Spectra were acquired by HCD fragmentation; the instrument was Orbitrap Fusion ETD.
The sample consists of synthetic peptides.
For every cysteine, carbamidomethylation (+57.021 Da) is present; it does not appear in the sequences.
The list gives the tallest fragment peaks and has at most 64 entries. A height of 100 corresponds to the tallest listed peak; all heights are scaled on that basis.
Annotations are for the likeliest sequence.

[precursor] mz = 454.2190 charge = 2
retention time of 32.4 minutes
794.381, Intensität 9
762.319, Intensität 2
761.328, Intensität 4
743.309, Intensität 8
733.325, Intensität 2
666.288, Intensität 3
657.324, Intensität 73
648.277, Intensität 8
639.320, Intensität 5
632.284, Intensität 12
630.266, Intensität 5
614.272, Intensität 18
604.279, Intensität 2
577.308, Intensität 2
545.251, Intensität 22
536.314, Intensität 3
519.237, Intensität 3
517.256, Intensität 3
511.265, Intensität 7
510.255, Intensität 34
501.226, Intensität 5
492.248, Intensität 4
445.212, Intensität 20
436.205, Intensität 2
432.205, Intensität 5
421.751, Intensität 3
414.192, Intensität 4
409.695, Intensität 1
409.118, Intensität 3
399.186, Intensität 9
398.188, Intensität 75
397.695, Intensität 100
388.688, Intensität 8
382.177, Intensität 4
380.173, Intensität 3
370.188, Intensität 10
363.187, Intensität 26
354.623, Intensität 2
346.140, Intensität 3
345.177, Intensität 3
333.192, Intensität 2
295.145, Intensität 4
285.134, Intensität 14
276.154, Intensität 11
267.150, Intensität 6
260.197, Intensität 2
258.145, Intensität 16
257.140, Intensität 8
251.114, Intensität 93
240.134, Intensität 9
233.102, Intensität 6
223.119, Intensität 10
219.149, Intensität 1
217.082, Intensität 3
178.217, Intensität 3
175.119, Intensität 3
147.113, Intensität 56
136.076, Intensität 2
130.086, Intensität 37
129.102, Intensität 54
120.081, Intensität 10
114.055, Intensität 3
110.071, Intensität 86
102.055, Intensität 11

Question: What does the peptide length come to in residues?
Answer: 7 residues long.

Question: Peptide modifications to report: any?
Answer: Yes. The peptide carries the following: acetylation on the N-terminus.

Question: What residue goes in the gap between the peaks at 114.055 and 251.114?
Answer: Peak-to-peak difference 137.059; matches histidine (H), residue mass 137.059.

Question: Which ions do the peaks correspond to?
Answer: y1 at 147.113 | y2 at 276.154 | y3 at 363.187 | y4 at 510.255 | y5 at 657.324 | y6 at 794.381 | y6++ at 397.695 | b1 at 114.055 | b2 at 251.114 | b4 at 545.251 | b5 at 632.284 | b6 at 761.328 | y1-H2O at 129.102 | y1-NH3 at 130.086 | y2-H2O at 258.145 | y3-H2O at 345.177 | y4-H2O at 492.248 | y6-H2O++ at 388.688 | b2-H2O at 233.102 | b3-H2O at 380.173 | b5-H2O at 614.272 | b6-H2O at 743.309 | a2 at 223.119 | a3 at 370.188 | a4 at 517.256 | a6 at 733.325 | p-H2O++ at 445.212 | int. SE at 217.082 | int. HF-CO at 257.140 | int. FF-CO at 267.150 | int. HF at 285.134 | int. FF at 295.145 | int. FFS at 382.177 | int. HFF at 432.205 | int. HFFS at 519.237 | Imm-E at 102.055 | Imm-H at 110.071 | Imm-F at 120.081

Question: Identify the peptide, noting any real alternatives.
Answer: (ac)-AHFFSEK (0.90)

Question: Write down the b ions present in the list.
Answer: b1, b2, b4, b5 and b6.

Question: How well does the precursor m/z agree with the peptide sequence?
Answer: The expected m/z is 454.2191, making the error -0.1 ppm.